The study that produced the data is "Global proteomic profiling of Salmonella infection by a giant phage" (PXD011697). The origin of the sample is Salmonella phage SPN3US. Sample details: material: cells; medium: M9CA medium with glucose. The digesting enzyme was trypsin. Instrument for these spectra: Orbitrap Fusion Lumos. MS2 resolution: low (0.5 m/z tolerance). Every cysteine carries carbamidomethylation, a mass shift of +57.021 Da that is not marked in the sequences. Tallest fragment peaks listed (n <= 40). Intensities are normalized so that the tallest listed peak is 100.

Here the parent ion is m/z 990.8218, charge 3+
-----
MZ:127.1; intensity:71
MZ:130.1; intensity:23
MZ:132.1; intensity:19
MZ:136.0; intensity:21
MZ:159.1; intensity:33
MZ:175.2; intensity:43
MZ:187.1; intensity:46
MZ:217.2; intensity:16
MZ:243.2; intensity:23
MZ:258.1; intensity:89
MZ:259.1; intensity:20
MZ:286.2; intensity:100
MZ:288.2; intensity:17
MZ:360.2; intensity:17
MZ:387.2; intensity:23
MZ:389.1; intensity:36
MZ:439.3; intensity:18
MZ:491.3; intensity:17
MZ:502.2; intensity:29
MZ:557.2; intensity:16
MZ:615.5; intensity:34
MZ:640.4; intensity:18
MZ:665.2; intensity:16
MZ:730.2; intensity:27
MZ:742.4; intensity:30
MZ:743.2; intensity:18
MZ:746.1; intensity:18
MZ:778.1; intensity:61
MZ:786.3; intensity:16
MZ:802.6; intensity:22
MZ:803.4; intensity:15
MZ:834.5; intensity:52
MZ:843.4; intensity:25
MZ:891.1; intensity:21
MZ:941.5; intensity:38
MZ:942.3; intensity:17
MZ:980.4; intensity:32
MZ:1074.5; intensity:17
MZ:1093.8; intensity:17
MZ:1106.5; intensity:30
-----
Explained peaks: 286.2 b2 | 258.1 a2 | 778.1 y14++ | 834.5 y15++ | 175.2 y1 | 941.5 y17++ | 389.1 y3 | 615.5 y5 | 159.1 immonium W | 980.4 y8 | 742.4 y13++ | 1106.5 y20++ | 502.2 y4 or b4 | 730.2 y6 | 843.4 y7 | 387.2 b3 | 891.1 y16++ | 640.4 y11++
Leading candidate: VWTDEESNQTIIAGM(+15.99)GELHLDIIVDR
Match probability: 0.99
Mods: oxidation on M15
Formula: C128H204N34O45S
Theoretical neutral mass: 2969.4441 Da
Precursor error: -0.2 ppm
Explained intensity: 60%
Backbone bonds with an ion: 15 of 25
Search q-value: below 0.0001
Precursor neutral mass: 2969.444 Da
Order not fixed by the main ion series: V1-W2, D4-E6, S7-Q9, G14-M15, G16-L18, V24-D25